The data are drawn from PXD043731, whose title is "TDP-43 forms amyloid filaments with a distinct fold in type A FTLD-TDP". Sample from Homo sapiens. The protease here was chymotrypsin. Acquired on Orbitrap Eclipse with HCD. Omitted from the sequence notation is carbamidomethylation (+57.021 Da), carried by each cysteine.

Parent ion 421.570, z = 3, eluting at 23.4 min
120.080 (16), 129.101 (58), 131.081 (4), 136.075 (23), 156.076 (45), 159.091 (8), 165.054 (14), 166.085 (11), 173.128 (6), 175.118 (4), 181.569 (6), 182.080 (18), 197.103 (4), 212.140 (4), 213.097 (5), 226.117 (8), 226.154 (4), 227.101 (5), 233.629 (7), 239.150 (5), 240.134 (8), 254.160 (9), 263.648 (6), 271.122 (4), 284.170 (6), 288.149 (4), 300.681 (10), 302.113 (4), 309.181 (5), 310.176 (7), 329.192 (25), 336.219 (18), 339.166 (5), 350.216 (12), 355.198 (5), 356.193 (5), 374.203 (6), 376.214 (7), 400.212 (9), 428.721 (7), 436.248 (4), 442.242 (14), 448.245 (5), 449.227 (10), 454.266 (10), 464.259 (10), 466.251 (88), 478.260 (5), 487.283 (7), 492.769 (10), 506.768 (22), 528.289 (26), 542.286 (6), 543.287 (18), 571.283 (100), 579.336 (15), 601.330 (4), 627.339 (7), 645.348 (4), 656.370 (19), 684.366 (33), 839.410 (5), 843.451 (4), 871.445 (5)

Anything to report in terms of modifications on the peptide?
None to report.

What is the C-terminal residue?
Histidine (H).

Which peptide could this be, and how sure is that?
{"VRGEEIIPRGH": "99%"}

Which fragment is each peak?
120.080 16 b2-NH3++
129.101 58 ?
131.081 4 ?
136.075 23 ?
156.076 45 y1
159.091 8 ?
165.054 14 ?
166.085 11 ?
173.128 6 ?
175.118 4 ?
181.569 6 ?
182.080 18 ?
197.103 4 ?
212.140 4 ?
213.097 5 y2
226.117 8 ?
226.154 4 ?
227.101 5 ?
233.629 7 y4++
239.150 5 b2-NH3
240.134 8 ?
254.160 9 ?
263.648 6 ?
271.122 4 ?
284.170 6 ?
288.149 4 ?
300.681 10 ?
302.113 4 ?
309.181 5 ?
310.176 7 ?
329.192 25 ?
336.219 18 ?
339.166 5 ?
350.216 12 ?
355.198 5 ?
356.193 5 ?
374.203 6 ?
376.214 7 ?
400.212 9 ?
428.721 7 ?
436.248 4 ?
442.242 14 b4
448.245 5 ?
449.227 10 y4-NH3
454.266 10 ?
464.259 10 ?
466.251 88 y4
478.260 5 ?
487.283 7 ?
492.769 10 ?
506.768 22 ?
528.289 26 ?
542.286 6 ?
543.287 18 a5
571.283 100 b5
579.336 15 y5
601.330 4 ?
627.339 7 ?
645.348 4 ?
656.370 19 a6
684.366 33 b6
839.410 5 ?
843.451 4 ?
871.445 5 ?

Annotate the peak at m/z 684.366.
That peak, m/z 684.366, is b6: the first 6 residues (VRGEEI), charge 1+.